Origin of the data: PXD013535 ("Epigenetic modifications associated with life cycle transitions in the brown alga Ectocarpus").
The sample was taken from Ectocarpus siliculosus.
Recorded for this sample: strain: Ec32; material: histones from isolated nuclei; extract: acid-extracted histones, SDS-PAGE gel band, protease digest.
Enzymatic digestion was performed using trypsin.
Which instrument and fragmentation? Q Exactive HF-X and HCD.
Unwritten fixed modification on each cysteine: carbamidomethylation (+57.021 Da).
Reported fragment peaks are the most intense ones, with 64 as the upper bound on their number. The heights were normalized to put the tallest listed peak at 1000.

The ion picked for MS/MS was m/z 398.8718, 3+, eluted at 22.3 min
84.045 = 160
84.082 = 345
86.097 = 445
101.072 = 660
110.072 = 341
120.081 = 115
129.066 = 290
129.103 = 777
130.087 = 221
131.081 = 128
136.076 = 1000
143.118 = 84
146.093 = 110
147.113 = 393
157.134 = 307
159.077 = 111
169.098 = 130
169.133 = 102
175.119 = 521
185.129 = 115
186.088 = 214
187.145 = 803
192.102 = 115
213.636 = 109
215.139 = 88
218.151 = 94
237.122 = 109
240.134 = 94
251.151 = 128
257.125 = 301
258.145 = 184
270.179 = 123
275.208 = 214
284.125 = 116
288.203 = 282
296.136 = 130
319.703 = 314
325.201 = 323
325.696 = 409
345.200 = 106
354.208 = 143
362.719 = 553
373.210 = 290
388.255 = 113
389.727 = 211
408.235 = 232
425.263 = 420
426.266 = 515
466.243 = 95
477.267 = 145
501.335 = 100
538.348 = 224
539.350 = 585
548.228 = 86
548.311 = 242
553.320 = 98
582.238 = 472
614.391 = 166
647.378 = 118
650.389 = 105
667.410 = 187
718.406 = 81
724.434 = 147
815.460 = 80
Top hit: YTDPAVASDKK
Conf.: high, 99%
PTMs: none
Formula: C52H83N13O19
Monoisotopic mass: 1193.5928 Da
Error: +0.6 ppm
Explained intensity: 30%
Bond coverage: 7 of 10
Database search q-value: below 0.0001
Source protein: Molecular chaperones HSP70/HSC70, HSP70 superfamily (HSP, D7FZN2)
Location: 80-90
Residues the ladder does not order: Y1-D3, S8-D9
Identified fragments: 84.082 -> Imm-K-NH3; 129.103 -> y1-H2O; 130.087 -> y1-NH3; 136.076 -> Imm-Y; 147.113 -> y1; 237.122 -> a2; 240.134 -> internal VAS-H2O; 258.145 -> internal VAS; 275.208 -> y2; 284.125 -> internal DPA; 373.210 -> y3-NH3; 408.235 -> y8^2; 477.267 -> y4; 548.228 -> b5; 548.311 -> y5; 647.378 -> y6; 718.406 -> y7; 815.460 -> y8